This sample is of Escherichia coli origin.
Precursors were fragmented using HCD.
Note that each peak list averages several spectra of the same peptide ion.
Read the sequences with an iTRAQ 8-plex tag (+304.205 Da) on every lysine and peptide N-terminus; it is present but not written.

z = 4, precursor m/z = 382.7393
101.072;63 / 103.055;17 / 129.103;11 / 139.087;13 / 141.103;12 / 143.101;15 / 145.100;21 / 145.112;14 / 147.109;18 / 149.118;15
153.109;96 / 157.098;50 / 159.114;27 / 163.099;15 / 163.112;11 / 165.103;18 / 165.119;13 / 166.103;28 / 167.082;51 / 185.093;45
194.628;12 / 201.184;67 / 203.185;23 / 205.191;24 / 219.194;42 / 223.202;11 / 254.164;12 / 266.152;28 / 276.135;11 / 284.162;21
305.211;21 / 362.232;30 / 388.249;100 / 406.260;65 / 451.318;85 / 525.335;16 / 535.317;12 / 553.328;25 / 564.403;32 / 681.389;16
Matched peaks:
451.318 → y1 +K
564.403 → y2 +L
406.260 → b1 +T
553.328 → b2 +F
681.389 → b3 +Q
535.317 → b2-18
525.335 → a2
266.152 → int PSV-18
284.162 → int PSV
101.072 → imm. Q
305.211 → tag ion
Candidates:
1. TFQPSVLK (prob. 99%)
PTMs: only the fixed ones; Chemical formula: C57[13C]14H118N16[15N]2O18; Calculated mass: 1526.9282 Da; Cleavages seen: 5 of 7; From protein: Large ribosomal subunit protein bL34 (rpmH, P0A7P5); Organism: Escherichia coli